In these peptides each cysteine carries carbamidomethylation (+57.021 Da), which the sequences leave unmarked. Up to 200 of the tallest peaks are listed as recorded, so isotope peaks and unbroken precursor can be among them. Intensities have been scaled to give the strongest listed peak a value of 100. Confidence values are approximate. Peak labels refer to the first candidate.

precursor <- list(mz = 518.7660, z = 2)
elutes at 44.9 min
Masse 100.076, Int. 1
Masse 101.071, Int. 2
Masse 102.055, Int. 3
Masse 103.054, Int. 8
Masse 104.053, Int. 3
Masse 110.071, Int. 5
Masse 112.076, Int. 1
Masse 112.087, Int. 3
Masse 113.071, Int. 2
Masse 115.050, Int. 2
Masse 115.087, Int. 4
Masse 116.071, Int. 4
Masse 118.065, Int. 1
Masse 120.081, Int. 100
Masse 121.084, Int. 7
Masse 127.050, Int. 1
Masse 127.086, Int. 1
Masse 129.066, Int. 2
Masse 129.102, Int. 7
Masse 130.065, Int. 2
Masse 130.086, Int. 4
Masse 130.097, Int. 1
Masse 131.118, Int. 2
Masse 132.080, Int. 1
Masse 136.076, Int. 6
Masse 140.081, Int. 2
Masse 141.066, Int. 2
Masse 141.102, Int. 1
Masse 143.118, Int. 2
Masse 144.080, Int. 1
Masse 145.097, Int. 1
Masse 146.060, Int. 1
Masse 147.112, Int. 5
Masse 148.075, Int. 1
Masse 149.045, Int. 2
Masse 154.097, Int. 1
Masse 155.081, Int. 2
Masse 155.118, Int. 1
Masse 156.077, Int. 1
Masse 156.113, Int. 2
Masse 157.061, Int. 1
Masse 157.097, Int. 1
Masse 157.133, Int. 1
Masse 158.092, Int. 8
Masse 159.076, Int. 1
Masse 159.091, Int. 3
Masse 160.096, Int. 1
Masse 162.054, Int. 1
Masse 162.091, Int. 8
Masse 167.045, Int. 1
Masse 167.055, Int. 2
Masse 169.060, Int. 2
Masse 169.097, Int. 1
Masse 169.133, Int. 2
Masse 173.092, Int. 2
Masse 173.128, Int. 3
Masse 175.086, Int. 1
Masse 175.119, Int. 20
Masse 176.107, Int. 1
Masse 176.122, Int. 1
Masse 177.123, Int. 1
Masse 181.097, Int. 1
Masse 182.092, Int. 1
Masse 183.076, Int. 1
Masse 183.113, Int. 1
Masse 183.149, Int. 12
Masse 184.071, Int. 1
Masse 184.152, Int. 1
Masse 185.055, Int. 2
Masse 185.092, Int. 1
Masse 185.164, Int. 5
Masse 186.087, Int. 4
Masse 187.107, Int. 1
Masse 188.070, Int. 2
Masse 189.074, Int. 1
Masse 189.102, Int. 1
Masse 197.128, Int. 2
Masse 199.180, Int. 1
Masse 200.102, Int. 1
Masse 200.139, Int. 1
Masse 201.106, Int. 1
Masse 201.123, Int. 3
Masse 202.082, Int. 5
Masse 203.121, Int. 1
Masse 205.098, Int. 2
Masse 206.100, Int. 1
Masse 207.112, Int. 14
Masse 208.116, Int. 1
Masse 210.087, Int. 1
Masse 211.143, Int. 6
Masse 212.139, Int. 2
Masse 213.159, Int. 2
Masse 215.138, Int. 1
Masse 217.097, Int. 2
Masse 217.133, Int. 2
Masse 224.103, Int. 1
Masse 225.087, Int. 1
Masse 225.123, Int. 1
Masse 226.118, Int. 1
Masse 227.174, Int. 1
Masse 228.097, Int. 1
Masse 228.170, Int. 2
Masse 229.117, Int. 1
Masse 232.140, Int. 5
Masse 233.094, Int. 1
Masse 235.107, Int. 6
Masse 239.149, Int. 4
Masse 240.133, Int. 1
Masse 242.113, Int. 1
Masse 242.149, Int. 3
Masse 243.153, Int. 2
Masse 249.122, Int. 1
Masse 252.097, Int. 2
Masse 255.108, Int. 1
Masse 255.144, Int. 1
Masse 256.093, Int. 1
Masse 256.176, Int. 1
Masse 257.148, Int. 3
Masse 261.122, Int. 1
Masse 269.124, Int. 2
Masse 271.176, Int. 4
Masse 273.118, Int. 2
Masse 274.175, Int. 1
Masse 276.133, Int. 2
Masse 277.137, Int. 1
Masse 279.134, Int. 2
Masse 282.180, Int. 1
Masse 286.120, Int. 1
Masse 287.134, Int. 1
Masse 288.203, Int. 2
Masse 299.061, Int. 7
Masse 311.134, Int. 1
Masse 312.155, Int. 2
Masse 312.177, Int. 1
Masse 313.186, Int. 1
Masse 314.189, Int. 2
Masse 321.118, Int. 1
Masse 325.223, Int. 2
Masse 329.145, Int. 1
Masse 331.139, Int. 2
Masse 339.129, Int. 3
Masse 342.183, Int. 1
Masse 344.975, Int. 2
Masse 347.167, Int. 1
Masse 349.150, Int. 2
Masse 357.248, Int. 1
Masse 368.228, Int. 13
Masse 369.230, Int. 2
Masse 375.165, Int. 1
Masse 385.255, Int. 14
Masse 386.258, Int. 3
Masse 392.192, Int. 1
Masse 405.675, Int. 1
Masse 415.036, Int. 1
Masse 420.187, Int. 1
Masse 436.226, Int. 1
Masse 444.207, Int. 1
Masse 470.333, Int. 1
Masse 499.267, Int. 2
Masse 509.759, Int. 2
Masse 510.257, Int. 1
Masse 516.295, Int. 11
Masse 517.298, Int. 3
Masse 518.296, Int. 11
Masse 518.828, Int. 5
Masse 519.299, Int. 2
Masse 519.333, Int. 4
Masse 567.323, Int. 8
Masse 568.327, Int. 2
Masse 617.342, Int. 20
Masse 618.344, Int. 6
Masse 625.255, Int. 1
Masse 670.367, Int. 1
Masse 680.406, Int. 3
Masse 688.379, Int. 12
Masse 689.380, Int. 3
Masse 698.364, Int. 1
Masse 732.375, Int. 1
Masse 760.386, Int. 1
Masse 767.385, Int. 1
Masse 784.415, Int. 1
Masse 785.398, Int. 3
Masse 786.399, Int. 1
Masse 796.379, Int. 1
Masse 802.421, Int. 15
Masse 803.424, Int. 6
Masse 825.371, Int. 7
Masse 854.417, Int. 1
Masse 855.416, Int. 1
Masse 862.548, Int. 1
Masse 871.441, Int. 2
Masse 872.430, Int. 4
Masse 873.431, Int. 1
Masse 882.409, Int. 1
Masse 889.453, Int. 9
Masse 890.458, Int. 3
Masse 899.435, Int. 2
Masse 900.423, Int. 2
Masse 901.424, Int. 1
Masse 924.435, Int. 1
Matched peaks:
175.119,y1 +R
288.203,y2 +L
385.255,y3 +P
516.295,y4 +M
617.342,y5 +T
688.379,y6 +A
802.421,y7 +N
889.453,y8 +S
235.107,b2 +FS
349.150,b3 +N
420.187,b4 +A
158.092,y1-17
271.176,y2-17
368.228,y3-17
499.267,y4-17
670.367,y6-18
784.415,y7-18
785.398,y7-17
871.441,y8-18
872.430,y8-17
436.226,y8-18^2
217.097,b2-18
331.139,b3-18
207.112,a2
392.192,a4
509.759,parent-18^2
145.097,internal AT-28
155.081,internal AT-18
173.092,internal AT
183.149,internal PL-28
184.071,internal SN-18
186.087,internal NA
202.082,internal SN
205.098,internal TM-28
211.143,internal PL
233.094,internal TM
255.108,internal SNA-18
269.124,internal NAT-18
273.118,internal SNA
287.134,internal NAT
342.183,internal MPL
104.053,imm. M
112.087,imm. R-17
120.081,imm. F
121.084,imm. F iso1
176.122,y1 iso1
184.152,internal PL-28 iso1
208.116,a2 iso1
369.230,y3-17 iso1
386.258,y3 iso1
510.257,parent-18^2 iso1
517.298,y4 iso1
618.344,y5 iso1
689.380,y6 iso1
786.399,y7-17 iso1
803.424,y7 iso1
873.431,y8-17 iso1
890.458,y8 iso1
Call: FSNATMPLR (99%)
Elemental formula: C45H73N13O13S | Calculated mass: 1035.5172 Da | Mass error: +0.3 ppm | Explained intensity: 57% | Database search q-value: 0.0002 | Source protein: very-long-chain enoyl-CoA reductase (Bma-art-1, A0A0K0J501) | Position in protein: 151-159 | Protein's organism: Brugia malayi | Precursor neutral mass: 1035.517 Da | Stretches of unproven order: none

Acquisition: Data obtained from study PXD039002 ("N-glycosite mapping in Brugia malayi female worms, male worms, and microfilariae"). Material from Brugia malayi was analysed. Sample conditions: material: microfilariae; time: microfilariae; treatment: PNGase F deglycosylation in 18O water; extract: total tryptic peptides (no enrichment). Digestion: trypsin. MS/MS on Q Exactive, fragmentation by HCD.